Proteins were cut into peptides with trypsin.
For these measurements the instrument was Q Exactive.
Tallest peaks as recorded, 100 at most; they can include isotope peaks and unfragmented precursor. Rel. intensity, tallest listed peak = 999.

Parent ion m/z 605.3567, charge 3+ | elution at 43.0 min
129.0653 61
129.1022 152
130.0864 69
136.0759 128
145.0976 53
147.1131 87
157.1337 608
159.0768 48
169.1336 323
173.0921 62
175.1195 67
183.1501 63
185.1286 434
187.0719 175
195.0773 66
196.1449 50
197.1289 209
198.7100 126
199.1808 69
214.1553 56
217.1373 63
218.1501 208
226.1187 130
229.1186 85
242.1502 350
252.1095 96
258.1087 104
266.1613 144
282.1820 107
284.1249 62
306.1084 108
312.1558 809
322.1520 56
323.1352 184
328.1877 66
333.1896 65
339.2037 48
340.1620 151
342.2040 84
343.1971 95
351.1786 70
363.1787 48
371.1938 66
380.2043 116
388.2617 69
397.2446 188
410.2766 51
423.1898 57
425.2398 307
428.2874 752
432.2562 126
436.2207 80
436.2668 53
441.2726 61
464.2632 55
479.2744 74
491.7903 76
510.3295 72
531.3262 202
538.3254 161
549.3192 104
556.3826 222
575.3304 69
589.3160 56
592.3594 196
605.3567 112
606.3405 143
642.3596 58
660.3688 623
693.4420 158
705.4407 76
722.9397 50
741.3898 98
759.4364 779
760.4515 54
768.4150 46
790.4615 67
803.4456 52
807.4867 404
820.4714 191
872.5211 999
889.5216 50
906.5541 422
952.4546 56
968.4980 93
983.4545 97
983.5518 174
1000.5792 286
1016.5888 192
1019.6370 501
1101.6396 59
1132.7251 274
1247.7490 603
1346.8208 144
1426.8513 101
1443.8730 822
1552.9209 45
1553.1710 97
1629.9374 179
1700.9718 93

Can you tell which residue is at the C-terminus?
Lysine, symbol K.

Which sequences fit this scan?
LAGEPVDILVNHKPIAK
Estimated probability: 99%
Next best: n/a

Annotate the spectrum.
129.1022 (y1-H2O), 130.0864 (y1-NH3), 147.1131 (y1), 157.1337 (a2), 185.1286 (b2), 214.1553 (a3), 218.1501 (y2), 242.1502 (b3), 258.1087 (internal AGE), 282.1820 (internal PIA), 284.1249 (internal GEP), 312.1558 (internal PVD), 328.1877 (internal VDI), 342.2040 (internal DIL), 343.1971 (a4), 351.1786 (internal VNH), 371.1938 (b4), 380.2043 (internal NHK), 410.2766 (y4-H2O), 425.2398 (internal PVDI), 428.2874 (y4), 441.2726 (internal VDIL), 464.2632 (internal LVNH), 479.2744 (internal VNHK), 538.3254 (internal PVDIL), 556.3826 (y5), 605.3567 (parent³⁺), 693.4420 (y6), 790.4615 (y7-NH3), 807.4867 (y7), 889.5216 (y8-NH3), 906.5541 (y8), 1019.6370 (y9), 1132.7251 (y10), 1247.7490 (y11), 1346.8208 (y12), 1426.8513 (y13-NH3), 1443.8730 (y13), 1629.9374 (y15), 1700.9718 (y16)